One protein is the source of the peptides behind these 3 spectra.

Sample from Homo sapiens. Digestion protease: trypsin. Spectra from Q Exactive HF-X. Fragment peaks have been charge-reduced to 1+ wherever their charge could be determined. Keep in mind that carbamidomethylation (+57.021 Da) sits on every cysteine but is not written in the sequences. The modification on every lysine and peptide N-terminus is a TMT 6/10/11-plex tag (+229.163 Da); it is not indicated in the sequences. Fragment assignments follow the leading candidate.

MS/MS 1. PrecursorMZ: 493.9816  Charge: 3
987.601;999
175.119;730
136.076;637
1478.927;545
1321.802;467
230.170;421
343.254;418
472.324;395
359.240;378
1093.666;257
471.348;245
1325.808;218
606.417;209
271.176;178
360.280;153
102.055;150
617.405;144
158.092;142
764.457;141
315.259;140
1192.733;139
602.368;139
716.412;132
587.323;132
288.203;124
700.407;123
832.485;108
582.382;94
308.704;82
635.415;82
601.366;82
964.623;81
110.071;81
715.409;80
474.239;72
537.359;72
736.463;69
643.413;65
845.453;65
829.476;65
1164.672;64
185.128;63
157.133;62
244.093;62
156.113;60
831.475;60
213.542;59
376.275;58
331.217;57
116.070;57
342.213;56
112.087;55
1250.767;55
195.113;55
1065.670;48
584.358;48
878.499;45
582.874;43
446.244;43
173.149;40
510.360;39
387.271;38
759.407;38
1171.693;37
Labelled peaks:
- y(1), 175.12
- Y immonium, 136.08
- whole tag, 230.17
- b(5), 1093.67
- y(2)-NH3, 271.18
- E immonium, 102.06
- y(1)-NH3, 158.09
- b(6), 1192.73
- y(2), 288.20
- b(4), 964.62
- b(1), 331.22
- R-NH3 immonium, 112.09
- a(5), 1065.67
- y(3), 387.27
Best match: TIYKEVIR
Chance of being right: 99%

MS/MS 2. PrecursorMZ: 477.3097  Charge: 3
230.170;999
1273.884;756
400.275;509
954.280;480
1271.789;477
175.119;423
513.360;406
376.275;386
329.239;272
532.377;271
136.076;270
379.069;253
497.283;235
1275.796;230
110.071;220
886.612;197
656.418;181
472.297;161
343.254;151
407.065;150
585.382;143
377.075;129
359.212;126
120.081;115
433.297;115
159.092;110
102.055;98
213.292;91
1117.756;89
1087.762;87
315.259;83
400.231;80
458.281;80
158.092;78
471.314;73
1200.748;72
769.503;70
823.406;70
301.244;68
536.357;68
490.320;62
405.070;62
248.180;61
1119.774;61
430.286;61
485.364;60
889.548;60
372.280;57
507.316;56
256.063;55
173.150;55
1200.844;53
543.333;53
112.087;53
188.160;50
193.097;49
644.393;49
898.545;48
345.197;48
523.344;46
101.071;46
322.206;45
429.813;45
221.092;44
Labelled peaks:
- whole tag, 230.17
- y(1), 175.12
- y(2), 532.38
- b(4), 656.42
- b(2), 472.30
- b(3), 585.38
- b(1), 359.21
- E immonium, 102.06
- y(1)-NH3, 158.09
- b(5), 769.50
- y(7)++, 536.36
- R-NH3 immonium, 112.09
- y(3)-NH3, 644.39
- b(6), 898.55
- y(3)-H2O++, 322.21
Best match: ELLALEKR
Chance of being right: 99%

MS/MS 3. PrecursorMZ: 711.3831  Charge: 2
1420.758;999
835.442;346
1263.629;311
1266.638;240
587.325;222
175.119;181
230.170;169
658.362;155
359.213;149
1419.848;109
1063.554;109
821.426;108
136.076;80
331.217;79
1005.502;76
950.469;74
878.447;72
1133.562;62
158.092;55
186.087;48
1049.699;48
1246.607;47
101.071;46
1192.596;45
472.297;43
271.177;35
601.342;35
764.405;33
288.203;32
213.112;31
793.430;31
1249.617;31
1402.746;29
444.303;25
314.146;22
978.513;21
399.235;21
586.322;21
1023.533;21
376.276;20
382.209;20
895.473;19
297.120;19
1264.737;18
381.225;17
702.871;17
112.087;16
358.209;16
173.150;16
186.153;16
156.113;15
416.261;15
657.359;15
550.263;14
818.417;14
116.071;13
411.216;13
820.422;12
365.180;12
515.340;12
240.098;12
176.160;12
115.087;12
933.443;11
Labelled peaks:
- y(7), 835.44
- b(3), 587.33
- y(1), 175.12
- whole tag, 230.17
- b(4), 658.36
- b(1), 359.21
- y(9), 1063.55
- b(5), 821.43
- Y immonium, 136.08
- a(1), 331.22
- y(8), 950.47
- b(6), 878.45
- y(1)-NH3, 158.09
- int(GQ), 186.09
- Q immonium, 101.07
- b(2), 472.30
- y(2)-NH3, 271.18
- y(5), 601.34
- y(6), 764.41
- y(2), 288.20
- a(5), 793.43
- a(2), 444.30
- int(GQQ), 314.15
- y(3)-NH3, 399.24
- prec-NH3++, 702.87
- R-NH3 immonium, 112.09
- y(3), 416.26
- y(7)-NH3, 818.42
- y(8)-NH3, 933.44
Best match: EIDAYGQQLR
Chance of being right: 99%

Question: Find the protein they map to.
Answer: Envoplakin (EVPL, Q92817).